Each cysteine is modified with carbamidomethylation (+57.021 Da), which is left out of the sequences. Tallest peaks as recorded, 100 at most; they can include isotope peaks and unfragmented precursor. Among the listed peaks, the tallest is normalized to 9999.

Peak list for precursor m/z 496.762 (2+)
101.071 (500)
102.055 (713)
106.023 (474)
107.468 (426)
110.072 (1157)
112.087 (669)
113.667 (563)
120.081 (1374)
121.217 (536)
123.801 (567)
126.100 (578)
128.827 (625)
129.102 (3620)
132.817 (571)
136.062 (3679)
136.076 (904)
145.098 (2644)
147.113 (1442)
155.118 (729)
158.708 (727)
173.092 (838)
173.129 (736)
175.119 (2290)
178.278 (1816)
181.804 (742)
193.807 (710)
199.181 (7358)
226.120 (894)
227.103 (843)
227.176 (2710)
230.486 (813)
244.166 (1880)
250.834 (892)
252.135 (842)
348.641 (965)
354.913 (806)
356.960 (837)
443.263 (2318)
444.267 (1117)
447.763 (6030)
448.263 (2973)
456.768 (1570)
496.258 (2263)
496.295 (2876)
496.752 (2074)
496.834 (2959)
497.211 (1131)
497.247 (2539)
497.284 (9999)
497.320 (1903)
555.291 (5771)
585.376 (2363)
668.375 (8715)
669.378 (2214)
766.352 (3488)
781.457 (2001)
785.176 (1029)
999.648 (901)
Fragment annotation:
101.07,imm Q
129.10,y1-H2O
147.11,y1
199.18,a2
226.12,int(QP)
227.18,b2
244.17,y2
447.76,precursor-H3PO4^2
448.26,precursor-H3PO4^2 isotope
555.29,y5-H3PO4
668.38,y6-H3PO4
669.38,y6-H3PO4 isotope
766.35,y6
781.46,y7-H3PO4
Peptide call: LLINS(+79.97)QPK
Estimated confidence: secure, 99%
Lower-ranked matches: -
Modifications: phosphorylation on S5 | Chemical formula: C41H74N11O15P

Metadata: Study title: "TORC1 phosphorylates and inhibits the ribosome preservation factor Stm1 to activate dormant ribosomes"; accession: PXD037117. Species listed for the study: Saccharomyces cerevisiae and Homo sapiens. Experimental condition: extract: phosphopeptides (Fe(III)-IMAC enrichment). Mass spectrometer: Orbitrap Fusion Lumos.